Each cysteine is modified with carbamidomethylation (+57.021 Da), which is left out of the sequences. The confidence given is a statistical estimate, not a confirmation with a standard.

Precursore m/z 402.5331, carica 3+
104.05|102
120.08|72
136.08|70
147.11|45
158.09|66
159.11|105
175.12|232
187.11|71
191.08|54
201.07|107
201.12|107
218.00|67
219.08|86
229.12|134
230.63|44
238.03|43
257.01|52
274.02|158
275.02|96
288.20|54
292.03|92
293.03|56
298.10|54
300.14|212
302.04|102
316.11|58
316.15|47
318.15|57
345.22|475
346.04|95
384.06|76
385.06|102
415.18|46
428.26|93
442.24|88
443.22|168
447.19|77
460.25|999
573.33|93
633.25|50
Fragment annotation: 104.05 -> imm M, 158.09 -> y1-NH3, 159.11 -> int. SV-CO, 175.12 -> y1, 187.11 -> int. SV, 191.08 -> a2, 201.07 -> b2-H2O, 201.12 -> int. VE-CO, 219.08 -> b2, 229.12 -> int. VE, 230.63 -> y4++, 288.20 -> y2, 298.10 -> int. EAD-H2O, 300.14 -> b3-H2O, 316.11 -> int. EAD, 316.15 -> int. SVE, 318.15 -> b3, 345.22 -> y3, 415.18 -> int. VEAD, 442.24 -> y4-H2O, 443.22 -> y4-NH3, 447.19 -> b4, 460.25 -> y4, 573.33 -> y5, 633.25 -> b6
Best hit: MSVEADIN[Deamidated]GLR
Chance of being right: 0.99
Other contenders: none
Modifications: deamidation on N8
Chemical formula: C49H84N14O19S
Intensity explained: 75%
Precursor neutral mass: 1204.577 Da

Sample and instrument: Sample: Homo sapiens. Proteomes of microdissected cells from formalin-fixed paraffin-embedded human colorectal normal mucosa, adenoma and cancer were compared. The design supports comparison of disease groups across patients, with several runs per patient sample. The sample: material: colorectal tissue, microdissected cells (FFPE); clinical group: cancer. The protease here was trypsin. Fragmentation method: HCD.